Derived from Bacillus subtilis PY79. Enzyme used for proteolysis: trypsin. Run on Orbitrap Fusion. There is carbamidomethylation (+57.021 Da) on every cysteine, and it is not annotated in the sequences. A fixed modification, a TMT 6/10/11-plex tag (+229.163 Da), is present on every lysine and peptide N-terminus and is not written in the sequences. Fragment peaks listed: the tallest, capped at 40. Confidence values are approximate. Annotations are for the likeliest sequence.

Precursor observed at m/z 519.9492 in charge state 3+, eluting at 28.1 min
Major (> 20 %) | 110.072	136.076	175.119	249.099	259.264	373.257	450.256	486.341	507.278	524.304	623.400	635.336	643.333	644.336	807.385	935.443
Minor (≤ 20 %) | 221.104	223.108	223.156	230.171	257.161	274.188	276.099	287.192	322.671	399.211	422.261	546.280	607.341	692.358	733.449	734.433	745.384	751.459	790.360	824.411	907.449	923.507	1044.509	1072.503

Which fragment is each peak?
110.072 imm(H) | 136.076 imm(Y) | 175.119 y1+ | 230.171 whole tag | 257.161 y2-NH3+ | 274.188 y2+ | 287.192 b1+ | 373.257 y3+ | 422.261 a2+ | 450.256 b2+ | 486.341 y4+ | 507.278 b3+ | 546.280 y10-NH3++ | 607.341 a4+ | 623.400 y5+ | 635.336 b4+ | 692.358 b5+ | 734.433 y6-NH3+ | 751.459 y6+ | 790.360 b6-NH3+ | 807.385 b6+ | 907.449 a7+ | 923.507 y8+ | 935.443 b7+ | 1044.509 a8+ | 1072.503 b8+

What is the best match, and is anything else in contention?
GYGQGDQHIVVR, probability 0.99